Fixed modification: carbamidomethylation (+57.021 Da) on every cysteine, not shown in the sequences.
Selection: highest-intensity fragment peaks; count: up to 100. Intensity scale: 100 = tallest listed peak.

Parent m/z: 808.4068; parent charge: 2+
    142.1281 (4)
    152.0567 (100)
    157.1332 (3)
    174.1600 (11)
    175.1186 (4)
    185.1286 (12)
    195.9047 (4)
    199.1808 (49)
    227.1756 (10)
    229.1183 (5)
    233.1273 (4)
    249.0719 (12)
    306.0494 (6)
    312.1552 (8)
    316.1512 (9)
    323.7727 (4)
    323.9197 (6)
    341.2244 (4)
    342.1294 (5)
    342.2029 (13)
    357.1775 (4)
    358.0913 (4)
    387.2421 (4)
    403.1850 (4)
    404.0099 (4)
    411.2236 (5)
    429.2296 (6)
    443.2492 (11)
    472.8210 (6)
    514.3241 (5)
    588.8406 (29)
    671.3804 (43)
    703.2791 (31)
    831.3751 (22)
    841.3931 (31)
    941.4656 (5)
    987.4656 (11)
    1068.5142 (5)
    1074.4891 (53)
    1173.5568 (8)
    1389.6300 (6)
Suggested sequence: LLDTVSGVKPDELDD
Confidence in the match: 99%
Other possibilities: none
PTMs: none | Formula: C69H114N16O28 | Calculated mass: 1614.7988 Da | Precursor error: +0.1 ppm | Backbone bonds with an ion: 8 of 14 | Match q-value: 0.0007 | Source protein: Nuclear anchorage protein 1 (anc-1, Q9N4M4) | Protein's organism: Caenorhabditis elegans | Measured neutral mass: 1614.799 Da | Cleavage: one end was not made by the enzyme | Order taken from the database: G7-V8, P10-L13
Peak labels:
y2	249.0719
y6	703.2791
y7	831.3751
y9	987.4656
y10	1074.4891
y11	1173.5568
y13	1389.6300
b2	227.1756
b3	342.2029
b4	443.2492
a2	199.1808
DTV internal	316.1512
PDE internal	342.1294
DTVS internal	403.1850

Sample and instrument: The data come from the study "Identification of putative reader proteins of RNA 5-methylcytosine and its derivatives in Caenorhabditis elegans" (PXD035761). Organism of origin: Caenorhabditis elegans. Experimental condition: material: whole worm lysate, RNA bait pulldown; time: gravid adult; medium: NGM plates with E. coli HB101. Digested with trypsin. Measured on Q Exactive. The software merged each recognised isotope cluster into one peak at charge 1.